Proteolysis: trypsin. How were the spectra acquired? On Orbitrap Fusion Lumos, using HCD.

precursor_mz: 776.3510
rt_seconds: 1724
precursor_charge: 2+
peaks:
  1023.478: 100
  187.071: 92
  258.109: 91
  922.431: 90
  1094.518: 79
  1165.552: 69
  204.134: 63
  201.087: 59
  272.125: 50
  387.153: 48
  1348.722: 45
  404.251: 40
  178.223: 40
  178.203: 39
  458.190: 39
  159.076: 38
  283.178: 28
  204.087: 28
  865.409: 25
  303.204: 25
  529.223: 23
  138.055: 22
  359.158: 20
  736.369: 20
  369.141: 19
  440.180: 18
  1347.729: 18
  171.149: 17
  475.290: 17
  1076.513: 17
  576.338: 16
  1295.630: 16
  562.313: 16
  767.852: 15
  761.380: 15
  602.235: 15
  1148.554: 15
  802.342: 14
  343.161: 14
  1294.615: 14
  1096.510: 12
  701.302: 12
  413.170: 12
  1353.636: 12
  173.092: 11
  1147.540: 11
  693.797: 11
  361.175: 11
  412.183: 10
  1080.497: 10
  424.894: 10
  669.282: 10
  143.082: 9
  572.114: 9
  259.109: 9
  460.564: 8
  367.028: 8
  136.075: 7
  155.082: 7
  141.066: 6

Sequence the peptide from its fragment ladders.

Taking the precursor at m/z 776.3510 with its charge of 2+, we get a neutral mass of 1550.687 Da.

Beginning at water plus a proton (19.018), read the y ions from the C-terminus:
y2 204.134: +185.116 = a gap that could be G + K
y3 303.204: +99.070 = V
y4 404.251: +101.047 = T
y5 475.290: +71.039 = A
y6 576.338: +101.048 = T
y7 736.369: +160.031 = C(+57.02)
y8 865.409: +129.040 = E
y9 922.431: +57.022 = G
y10 1023.478: +101.047 = T
y11 1094.518: +71.040 = A
y12 1165.552: +71.034 = A
Remainder from the last y ion to MH+: 386.14 = a gap of unknown composition

Reading the b ions from the N-terminus, with a proton (1.007) as the start:
b ion 187.071: +186.064 = a gap that could be W, or A + D, or E + G
b ion 258.109: +71.038 = A
b ion 387.153: +129.044 = E
b ion 458.190: +71.037 = A
b ion 529.223: +71.033 = A

Together the steps give <186.064>AEAATGEC(cam)TATV<185.116>, with each open stretch written as its mass.

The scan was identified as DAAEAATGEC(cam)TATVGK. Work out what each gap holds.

Gap 186.064 -> DA (186.064)
Gap 185.116 -> GK (185.116)
Peptide mass: 1550.688 Da (calculated).

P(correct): 99%
Fragment matches:
143.082 → int(AA)
155.082 → int(AT-H2O)
159.076 → a2
173.092 → int(AT)
187.071 → b2
201.087 → int(AE)
204.134 → y2
258.109 → b3
272.125 → int(AAE)
303.204 → y3
343.161 → int(AAEA)
359.158 → a4
369.141 → b4-H2O
387.153 → b4
404.251 → y4
440.180 → b5-H2O
458.190 → b5
475.290 → y5
529.223 → b6
576.338 → y6
669.282 → b8-H2O
736.369 → y7
865.409 → y8
922.431 → y9
1023.478 → y10
1076.513 → y11-H2O
1094.518 → y11
1147.540 → y12-H2O
1165.552 → y12